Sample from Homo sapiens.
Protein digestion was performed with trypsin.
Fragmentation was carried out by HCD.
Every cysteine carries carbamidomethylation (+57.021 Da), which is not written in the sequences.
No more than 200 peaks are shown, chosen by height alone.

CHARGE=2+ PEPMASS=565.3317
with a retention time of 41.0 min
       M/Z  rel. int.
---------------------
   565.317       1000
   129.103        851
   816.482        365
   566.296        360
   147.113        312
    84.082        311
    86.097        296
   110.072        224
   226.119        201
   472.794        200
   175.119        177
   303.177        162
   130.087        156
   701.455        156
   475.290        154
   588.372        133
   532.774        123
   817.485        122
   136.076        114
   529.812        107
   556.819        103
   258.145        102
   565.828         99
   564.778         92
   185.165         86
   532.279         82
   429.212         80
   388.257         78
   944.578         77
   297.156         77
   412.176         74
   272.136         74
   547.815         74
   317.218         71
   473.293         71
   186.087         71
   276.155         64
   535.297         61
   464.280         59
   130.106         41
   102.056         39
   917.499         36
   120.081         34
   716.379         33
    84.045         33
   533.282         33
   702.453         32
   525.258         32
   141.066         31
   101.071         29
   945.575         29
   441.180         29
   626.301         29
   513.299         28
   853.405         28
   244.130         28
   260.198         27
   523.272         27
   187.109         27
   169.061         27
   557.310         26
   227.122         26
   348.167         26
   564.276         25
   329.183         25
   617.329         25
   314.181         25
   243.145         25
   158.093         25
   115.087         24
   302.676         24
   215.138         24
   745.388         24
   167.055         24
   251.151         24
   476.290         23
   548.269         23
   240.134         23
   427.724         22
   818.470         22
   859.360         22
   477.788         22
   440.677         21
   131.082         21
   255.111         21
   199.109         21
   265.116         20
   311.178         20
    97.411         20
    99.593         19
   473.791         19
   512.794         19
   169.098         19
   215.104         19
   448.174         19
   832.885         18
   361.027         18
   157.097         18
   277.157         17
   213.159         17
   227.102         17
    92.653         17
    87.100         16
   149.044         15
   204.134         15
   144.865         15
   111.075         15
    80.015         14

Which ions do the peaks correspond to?
ion	m/z
y1	147.113
y2	260.198
y3	317.218
y4	388.257
y5	475.290
y6	588.372
y7	701.455
y8	816.482
y9	944.578
y9^2+	472.794
y10^2+	529.812
b2	186.087
b3	314.181
b4	429.212
y1-H2O	129.103
y1-NH3	130.087
y9-NH3^2+	464.280
b2-NH3	169.061
b3-NH3	297.156
b4-NH3	412.176
a2	158.093
p-NH3^2+	556.819
NK internal	243.145
KD internal	244.130
ISAG internal	329.183
imm. K-NH3	84.082
imm. L/I	86.097
imm. L/I 13C	87.100
y1-H2O 13C	130.106
y9^2+ 13C	473.293
y9^2+ 13C2	473.791
y5 13C	476.290
y7 13C	702.453
y8 13C	817.485
y9 13C	945.575

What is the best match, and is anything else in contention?
ANKDLISAGLK
Confidence: very strong

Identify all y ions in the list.
y1, y2, y3, y4, y5, y6, y7, y8, y9 and y10.